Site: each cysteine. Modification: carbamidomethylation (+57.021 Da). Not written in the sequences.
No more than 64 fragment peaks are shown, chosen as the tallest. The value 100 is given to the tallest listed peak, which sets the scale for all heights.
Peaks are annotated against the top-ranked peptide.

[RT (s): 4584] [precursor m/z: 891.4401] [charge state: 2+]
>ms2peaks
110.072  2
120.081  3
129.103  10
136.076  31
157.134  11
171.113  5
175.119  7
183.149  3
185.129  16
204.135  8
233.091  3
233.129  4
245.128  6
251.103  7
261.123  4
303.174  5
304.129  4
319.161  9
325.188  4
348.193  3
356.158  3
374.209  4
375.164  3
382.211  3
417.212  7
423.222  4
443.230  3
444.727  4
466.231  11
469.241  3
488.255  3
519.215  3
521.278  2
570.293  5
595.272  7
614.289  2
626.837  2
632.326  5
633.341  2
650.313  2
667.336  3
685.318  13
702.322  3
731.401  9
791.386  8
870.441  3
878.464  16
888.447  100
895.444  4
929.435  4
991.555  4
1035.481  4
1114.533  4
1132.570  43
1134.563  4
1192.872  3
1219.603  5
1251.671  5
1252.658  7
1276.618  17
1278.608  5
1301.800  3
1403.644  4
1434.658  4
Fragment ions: 120.081: immonium F, 129.103: y1-H2O+, 136.076: immonium Y, 157.134: a2+, 185.129: b2+, 204.135: y2+, 233.091: YS-H2O internal, 245.128: PF internal, 251.103: YS internal, 319.161: y3+, 348.193: b3+, 417.212: b4-H2O+, 423.222: PPVE internal, 444.727: y8++, 466.231: y4+, 488.255: b5-H2O+, 570.293: PPVEF internal, 595.272: y5+, 650.313: b7+, 685.318: PPVEFN[Deamidated] internal, 791.386: y7+, 870.441: y8-H2O+, 888.447: y8+, 1132.570: y10+, 1219.603: y11+, 1276.618: y12+
Best candidate: AIYSAGSPFPPVEFN[Deamidated]GK
Estimated probability: 0.99
Also possible: -
Modified residues: deamidation on N15; Formula: C84H120N18O25; Monoisotopic mass: 1780.8672 Da; Precursor error: -0.9 ppm; Protein match: Malic enzyme (Menl-1, Q86NT5); Position in protein: 460-476; Observed mass: 1780.866 Da; Order taken from the database: A1-I2, S4-A5, P8-F9, P11-V12, G16-K17

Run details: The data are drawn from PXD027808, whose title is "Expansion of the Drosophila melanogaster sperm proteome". Sample: Drosophila melanogaster. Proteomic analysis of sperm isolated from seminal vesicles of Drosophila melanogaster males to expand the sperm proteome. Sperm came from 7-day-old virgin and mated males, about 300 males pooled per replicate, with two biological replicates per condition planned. Sample conditions: strain: w1118; material: sperm from seminal vesicles; time: 7 days old; medium: cornmeal medium. Proteins were cut into peptides with trypsin. Mass spectrometer used: Q Exactive.